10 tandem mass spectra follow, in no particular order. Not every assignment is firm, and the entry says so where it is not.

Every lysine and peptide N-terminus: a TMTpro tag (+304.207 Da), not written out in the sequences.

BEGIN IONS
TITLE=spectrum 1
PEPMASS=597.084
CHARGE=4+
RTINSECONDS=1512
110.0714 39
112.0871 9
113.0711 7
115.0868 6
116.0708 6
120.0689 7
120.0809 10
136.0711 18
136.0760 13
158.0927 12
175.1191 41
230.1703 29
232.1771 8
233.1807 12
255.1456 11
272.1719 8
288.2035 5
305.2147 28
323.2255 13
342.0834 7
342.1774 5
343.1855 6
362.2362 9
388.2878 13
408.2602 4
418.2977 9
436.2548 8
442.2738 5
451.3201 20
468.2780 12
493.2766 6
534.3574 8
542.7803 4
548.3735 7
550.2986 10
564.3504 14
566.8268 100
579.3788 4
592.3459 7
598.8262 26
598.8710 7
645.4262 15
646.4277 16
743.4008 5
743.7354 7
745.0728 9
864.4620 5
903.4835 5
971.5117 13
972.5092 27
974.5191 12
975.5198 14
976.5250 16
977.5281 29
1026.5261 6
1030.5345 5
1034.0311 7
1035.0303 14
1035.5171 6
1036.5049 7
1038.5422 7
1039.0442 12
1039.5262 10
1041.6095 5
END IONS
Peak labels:
* 110.0714 = imm. H
* 112.0871 = imm. R-NH3
* 158.0927 = y1-NH3
* 175.1191 = y1
* 255.1456 = y2-NH3
* 272.1719 = y2
* 305.2147 = intact tag
* 342.1774 = y3-NH3
* 977.5281 = b6
Rank 1: SVNSRELSRIIICNHSPR (0.60)

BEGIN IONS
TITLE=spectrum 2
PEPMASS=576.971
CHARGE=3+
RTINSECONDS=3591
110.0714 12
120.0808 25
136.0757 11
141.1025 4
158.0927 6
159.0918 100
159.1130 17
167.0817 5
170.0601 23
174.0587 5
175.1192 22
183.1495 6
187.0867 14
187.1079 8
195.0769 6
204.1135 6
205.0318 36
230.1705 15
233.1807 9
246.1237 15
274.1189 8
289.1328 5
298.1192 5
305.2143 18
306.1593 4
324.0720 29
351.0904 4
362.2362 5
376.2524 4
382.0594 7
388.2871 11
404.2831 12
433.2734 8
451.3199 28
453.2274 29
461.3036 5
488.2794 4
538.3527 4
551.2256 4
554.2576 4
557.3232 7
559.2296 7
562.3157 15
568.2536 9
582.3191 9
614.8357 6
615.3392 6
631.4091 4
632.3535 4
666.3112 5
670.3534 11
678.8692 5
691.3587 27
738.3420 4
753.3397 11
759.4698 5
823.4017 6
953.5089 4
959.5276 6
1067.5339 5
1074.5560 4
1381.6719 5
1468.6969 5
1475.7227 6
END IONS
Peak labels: no assignments
Rank 1: none found

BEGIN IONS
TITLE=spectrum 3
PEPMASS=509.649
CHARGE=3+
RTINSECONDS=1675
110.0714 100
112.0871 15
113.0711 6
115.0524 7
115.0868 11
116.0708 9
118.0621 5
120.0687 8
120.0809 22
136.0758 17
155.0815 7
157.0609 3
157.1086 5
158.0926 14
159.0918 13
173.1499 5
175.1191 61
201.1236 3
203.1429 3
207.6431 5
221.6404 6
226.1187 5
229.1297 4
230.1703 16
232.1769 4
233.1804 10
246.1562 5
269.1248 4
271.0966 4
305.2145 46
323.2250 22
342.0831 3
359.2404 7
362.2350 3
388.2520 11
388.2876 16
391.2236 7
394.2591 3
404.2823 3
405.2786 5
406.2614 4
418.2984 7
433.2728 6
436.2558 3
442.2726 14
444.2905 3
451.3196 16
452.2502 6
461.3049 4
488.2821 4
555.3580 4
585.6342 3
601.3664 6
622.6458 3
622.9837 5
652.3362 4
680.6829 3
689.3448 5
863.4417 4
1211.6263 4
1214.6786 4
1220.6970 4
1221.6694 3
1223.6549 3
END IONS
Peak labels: no assignments
Rank 1: no reliable match

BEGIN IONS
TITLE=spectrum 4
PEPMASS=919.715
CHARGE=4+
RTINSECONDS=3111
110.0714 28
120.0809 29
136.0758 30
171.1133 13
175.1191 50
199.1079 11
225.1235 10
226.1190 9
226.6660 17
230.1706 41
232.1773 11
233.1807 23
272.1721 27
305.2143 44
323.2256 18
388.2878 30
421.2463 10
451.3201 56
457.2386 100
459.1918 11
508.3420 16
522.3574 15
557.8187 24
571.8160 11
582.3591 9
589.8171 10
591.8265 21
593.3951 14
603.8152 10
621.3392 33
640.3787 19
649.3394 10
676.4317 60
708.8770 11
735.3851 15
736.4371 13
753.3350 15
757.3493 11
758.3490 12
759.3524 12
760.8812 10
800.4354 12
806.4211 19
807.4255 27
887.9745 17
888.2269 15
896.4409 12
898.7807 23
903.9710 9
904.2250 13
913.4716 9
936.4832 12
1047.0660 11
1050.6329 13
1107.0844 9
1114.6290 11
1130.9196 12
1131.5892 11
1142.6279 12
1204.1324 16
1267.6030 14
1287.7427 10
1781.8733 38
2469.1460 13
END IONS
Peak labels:
* 120.0809 = imm. F
* 136.0758 = imm. Y
* 305.2143 = intact tag
* 451.3201 = y1
* 457.2386 = b5++
* 649.3394 = b9++
* 896.4409 = b5-NH3
* 913.4716 = b5
Rank 1: SSRYDPSISFSGM(ox)SLSDTMTLRGSVQNK (0.30) / SSRYDPSISFSGMSLSDTM(ox)TLRGSVQNK (0.30)
The peaks do not settle the modification site.

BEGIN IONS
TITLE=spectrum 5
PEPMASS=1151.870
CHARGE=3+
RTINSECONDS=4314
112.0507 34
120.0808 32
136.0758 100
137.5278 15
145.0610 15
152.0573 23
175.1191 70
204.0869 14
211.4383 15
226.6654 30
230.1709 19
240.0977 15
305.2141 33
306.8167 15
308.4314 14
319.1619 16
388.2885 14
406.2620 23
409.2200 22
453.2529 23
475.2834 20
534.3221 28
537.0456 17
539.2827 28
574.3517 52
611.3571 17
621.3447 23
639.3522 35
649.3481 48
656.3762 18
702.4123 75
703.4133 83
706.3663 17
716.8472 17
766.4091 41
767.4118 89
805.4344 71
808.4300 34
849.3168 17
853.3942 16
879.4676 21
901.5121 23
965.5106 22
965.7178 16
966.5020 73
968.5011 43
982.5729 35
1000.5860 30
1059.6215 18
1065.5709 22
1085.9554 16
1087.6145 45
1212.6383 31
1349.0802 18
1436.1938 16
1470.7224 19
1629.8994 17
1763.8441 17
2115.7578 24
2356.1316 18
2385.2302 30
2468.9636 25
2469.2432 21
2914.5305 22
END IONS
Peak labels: no assignments
Rank 1: none found

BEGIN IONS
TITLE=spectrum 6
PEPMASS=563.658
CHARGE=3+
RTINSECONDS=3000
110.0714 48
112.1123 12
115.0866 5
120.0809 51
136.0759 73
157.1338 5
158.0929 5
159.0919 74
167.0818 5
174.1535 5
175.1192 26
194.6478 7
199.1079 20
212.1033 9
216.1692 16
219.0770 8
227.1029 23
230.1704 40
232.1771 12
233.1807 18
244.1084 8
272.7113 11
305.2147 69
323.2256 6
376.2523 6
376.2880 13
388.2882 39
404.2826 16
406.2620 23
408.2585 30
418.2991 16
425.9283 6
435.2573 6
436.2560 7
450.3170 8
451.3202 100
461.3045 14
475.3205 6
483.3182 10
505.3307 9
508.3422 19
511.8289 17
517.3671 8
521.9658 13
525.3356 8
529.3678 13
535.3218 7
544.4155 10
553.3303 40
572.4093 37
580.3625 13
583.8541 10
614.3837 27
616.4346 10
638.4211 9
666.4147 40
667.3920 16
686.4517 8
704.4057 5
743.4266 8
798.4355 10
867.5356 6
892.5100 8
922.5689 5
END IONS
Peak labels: no assignments
Rank 1: unidentified

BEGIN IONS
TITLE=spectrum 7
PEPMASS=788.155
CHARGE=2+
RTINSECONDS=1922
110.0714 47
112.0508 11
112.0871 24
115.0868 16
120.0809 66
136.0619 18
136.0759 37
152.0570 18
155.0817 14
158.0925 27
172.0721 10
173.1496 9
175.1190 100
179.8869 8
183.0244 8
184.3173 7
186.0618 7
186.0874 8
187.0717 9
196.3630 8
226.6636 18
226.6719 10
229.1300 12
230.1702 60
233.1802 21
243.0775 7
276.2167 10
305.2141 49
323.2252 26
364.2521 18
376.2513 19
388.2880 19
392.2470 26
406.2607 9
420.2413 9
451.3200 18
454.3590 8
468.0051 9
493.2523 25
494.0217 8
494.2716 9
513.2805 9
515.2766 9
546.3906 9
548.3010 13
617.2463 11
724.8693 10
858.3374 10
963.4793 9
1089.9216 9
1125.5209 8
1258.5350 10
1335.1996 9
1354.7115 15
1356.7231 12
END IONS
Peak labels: no assignments
Rank 1: no reliable match

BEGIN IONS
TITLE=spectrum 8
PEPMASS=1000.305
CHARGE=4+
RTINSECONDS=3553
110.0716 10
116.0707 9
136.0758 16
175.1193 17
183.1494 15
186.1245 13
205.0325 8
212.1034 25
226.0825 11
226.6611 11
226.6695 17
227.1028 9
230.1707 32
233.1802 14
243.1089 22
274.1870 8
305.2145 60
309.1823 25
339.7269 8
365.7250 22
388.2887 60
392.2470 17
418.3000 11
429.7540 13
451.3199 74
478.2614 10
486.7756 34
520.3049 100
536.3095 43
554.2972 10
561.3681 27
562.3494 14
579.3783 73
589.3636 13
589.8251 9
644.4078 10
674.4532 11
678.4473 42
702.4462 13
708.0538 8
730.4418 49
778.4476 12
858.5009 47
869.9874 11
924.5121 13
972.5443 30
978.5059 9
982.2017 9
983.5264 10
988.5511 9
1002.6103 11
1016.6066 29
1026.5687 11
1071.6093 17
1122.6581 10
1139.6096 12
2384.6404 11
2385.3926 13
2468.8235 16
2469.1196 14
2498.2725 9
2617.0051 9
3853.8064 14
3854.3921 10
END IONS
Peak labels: no assignments
Rank 1: none found

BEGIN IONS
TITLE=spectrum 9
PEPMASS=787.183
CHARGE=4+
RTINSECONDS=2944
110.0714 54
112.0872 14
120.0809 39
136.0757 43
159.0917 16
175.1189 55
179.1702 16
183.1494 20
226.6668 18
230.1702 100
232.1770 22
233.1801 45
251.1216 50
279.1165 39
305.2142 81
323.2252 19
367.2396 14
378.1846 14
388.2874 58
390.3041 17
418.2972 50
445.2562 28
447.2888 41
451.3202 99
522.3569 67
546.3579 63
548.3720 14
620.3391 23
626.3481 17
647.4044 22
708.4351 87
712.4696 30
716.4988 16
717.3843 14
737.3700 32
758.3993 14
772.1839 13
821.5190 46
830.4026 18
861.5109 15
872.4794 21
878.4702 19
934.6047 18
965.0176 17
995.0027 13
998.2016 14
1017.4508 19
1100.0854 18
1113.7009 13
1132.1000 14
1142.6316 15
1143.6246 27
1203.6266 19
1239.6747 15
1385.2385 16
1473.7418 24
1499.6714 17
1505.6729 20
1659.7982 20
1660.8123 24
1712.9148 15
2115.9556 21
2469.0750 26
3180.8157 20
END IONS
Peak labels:
* 112.0872 = imm. R-NH3
* 159.0917 = imm. W
* 305.2142 = intact tag
* 390.3041 = a1
* 418.2972 = b1
* 445.2562 = b5++
* 451.3202 = y1
* 522.3569 = y2
* 708.4351 = y3
* 712.4696 = y7++
* 716.4988 = GKII internal
* 821.5190 = y4
* 872.4794 = b5-NH3
* 934.6047 = y5
Rank 1: LGREEPAM(ox)SMDANGKIIWAK (0.55) / LGREEPAMSM(ox)DANGKIIWAK (0.35)
The peaks do not settle the modification site.
From protein: Coatomer subunit beta' (COPB2, P35606)

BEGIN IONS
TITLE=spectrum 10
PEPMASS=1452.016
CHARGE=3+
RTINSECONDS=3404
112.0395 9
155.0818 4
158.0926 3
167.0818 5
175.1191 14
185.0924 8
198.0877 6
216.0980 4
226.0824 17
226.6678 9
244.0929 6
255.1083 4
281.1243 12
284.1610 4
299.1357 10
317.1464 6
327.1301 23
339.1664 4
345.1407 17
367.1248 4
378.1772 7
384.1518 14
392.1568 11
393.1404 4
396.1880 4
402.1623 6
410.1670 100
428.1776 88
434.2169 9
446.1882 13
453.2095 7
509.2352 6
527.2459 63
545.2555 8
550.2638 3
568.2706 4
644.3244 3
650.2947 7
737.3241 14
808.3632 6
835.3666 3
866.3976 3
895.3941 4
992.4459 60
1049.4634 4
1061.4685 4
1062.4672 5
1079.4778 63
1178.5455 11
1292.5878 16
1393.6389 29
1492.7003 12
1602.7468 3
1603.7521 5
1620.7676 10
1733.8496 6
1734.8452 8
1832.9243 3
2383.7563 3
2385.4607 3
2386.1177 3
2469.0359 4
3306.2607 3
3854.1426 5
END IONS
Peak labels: no assignments
Rank 1: unassigned

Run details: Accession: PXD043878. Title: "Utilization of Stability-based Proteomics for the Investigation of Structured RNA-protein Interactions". Biological source: Homo sapiens. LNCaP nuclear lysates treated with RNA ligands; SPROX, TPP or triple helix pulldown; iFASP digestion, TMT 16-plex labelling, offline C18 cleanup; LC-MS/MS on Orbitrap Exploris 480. Recorded for this sample: strain: LNCaP; material: nuclear lysate. Protein cleavage by trypsin. How were the spectra acquired? On Orbitrap Exploris 480, using HCD.